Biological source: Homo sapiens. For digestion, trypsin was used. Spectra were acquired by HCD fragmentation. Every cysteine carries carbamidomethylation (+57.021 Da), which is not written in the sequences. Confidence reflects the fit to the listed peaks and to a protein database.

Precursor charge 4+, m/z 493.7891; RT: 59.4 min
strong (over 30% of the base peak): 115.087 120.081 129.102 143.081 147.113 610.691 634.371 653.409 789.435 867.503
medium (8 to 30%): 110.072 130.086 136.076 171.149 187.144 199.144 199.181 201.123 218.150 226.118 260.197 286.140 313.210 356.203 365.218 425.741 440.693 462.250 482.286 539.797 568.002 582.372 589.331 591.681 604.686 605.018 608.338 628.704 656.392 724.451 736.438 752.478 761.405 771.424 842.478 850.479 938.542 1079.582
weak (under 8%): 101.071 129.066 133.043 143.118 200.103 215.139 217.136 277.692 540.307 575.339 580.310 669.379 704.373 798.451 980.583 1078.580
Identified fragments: y1 147.11, y2 218.15, y3 365.22, y5 608.34, y6 736.44, y7 850.48, y7^2 425.74, y8^2 482.29, y9 1078.58, y9^2 539.80, y10^2 589.33, y15^3 568.00, y16^3 591.68, y17^3 610.69, y18^3 634.37, b2 143.08, b3 200.10, b8 724.45, y1-18 129.10, y1-17 130.09, y2-17 201.12, a2 115.09, AG-28 internal 101.07, AG internal 129.07, AVD internal 286.14, GAAR internal 356.20, Imm-F 120.08, y9 iso1 1079.58
Top hit: AAGAARIIAVDINKDKFAK - 0.99
Monoisotopic mass: 1971.1265 Da | Precursor mass error: +0.4 ppm | Share of listed intensity explained: 56% | Order not fixed by the main ion series: A5-I8, D15-K16